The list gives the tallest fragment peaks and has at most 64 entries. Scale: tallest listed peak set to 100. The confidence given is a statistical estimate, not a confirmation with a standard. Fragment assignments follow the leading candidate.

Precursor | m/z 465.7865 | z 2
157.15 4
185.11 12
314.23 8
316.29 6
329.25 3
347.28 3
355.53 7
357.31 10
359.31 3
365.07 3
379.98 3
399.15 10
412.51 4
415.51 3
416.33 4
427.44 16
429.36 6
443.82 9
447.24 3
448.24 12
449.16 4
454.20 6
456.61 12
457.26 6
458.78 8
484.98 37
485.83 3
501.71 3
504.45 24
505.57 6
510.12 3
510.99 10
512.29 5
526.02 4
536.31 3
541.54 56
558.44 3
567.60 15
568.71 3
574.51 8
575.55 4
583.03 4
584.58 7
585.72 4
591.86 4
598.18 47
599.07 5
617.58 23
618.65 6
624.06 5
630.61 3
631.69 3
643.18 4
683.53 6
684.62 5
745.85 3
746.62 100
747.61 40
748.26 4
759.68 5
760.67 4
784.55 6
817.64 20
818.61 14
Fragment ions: b2 (185.11) | b3 (314.23) | y3 (357.31) | b4 (427.44) | y4 (504.45) | y4 13C (505.57) | b5 (574.51) | b5 13C (575.55) | y5 (617.58) | y5 13C (618.65) | y6 (746.62) | y6 13C (747.61) | b7 (784.55) | y7 (817.64) | y7 13C (818.61)
Peptide: IAELFPIK (0.99)
PTMs: none; Precursor error: -0.2 ppm; Share of listed intensity explained: 44%; Cleavages seen: 6 of 7; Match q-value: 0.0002; Precursor neutral mass: 929.558 Da; Residues the ladder does not order: P6-I7

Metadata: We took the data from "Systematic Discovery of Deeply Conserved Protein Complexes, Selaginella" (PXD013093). Sample from Selaginella moellendorffii. The sample: run type: fraction series; material: green tissue; extract: native protein extract, size exclusion chromatography; fraction: SEC fraction 20. The peptides come from proteins digested with trypsin. MS used: Orbitrap Fusion Lumos. Expect fragment mass errors of up to 0.5 m/z.